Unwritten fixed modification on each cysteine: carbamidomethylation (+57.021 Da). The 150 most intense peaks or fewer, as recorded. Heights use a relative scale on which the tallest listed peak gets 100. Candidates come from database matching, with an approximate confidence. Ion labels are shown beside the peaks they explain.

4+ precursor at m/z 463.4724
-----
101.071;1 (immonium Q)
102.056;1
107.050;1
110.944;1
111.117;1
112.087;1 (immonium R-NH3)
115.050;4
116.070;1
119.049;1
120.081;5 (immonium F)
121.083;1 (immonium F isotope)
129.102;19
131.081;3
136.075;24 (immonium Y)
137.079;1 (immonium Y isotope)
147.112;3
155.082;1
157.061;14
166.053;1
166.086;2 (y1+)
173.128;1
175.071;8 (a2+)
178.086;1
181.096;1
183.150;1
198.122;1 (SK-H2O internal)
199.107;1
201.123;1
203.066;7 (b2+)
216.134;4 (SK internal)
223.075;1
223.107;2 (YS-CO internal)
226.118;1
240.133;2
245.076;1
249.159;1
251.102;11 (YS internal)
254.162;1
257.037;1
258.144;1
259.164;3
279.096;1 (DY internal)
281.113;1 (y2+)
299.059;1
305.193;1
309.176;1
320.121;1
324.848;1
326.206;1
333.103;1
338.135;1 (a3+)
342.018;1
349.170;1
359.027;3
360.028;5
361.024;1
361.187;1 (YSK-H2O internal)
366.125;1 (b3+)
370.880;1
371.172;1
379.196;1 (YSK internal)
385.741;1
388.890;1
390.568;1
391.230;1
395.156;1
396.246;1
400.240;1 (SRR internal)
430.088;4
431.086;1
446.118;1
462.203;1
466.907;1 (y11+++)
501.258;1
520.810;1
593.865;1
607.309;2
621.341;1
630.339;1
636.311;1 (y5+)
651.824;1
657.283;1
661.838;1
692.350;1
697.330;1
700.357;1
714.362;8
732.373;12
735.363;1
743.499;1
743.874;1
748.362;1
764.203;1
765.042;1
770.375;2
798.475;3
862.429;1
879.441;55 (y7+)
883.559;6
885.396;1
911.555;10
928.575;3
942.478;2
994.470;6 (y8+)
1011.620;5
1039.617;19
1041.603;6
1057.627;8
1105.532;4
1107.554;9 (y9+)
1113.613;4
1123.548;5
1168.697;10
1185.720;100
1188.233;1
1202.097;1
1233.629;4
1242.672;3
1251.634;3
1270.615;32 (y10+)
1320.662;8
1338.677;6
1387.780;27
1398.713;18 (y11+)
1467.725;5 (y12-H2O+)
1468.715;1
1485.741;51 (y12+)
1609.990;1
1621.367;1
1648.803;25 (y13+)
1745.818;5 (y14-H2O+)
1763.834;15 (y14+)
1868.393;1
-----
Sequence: SDYSKYLDSRRAQDF (almost certain)
Modified residues: none | Molecular formula: C80H119N23O28 | Calculated monoisotopic mass: 1849.8595 Da | Neutral mass: 1849.860 Da

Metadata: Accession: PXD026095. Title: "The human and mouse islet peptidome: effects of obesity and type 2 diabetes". Species listed for the study: Homo sapiens and Mus musculus. Peptides analyzed as is, no protease digest. Acquired on Q Exactive.